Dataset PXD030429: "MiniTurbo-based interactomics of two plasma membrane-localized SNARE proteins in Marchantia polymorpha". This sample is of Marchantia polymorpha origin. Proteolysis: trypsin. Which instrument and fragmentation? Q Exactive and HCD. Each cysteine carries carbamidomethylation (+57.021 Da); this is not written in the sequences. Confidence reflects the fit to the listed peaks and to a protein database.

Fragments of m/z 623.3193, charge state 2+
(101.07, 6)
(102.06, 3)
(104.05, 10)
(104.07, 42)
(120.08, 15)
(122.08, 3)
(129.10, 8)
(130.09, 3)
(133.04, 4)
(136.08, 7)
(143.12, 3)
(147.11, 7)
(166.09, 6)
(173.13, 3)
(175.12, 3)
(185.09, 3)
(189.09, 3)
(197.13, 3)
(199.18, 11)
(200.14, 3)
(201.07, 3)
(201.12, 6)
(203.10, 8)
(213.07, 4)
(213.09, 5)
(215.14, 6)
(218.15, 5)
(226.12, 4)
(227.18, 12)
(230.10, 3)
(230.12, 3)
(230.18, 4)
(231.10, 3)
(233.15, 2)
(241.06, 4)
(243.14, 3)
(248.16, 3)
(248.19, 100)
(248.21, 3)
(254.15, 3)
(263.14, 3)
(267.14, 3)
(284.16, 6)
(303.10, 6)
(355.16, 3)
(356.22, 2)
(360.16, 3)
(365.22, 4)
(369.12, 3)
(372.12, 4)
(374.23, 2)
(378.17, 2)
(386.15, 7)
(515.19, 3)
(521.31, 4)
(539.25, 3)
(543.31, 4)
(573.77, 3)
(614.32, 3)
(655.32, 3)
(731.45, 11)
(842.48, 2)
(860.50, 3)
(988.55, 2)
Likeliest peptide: CPQEPIGVFAK (99%)
Modified residues: only the fixed ones
Elemental formula: C56H88N14O16S
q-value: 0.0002
Protein match: Pyruvate kinase (AXG93_3833s1110, A0A176VLF3)
Species: Marchantia polymorpha
Residues whose order the peaks leave open: P5-I6, G7-V8
Annotation: 101.07 immonium Q; 102.06 immonium E; 120.08 immonium F; 129.10 y1-H2O; 130.09 y1-NH3; 133.04 a1; 147.11 y1; 200.14 y2-H2O; 201.12 y2-NH3; 218.15 y2; 230.10 a2; 355.16 internal-PQE; 365.22 y3; 369.12 b3-NH3; 386.15 b3; 515.19 b4; 521.31 y5; 543.31 y10++; 614.32 precursor-H2O++; 731.45 y7; 842.48 y8-H2O; 988.55 y9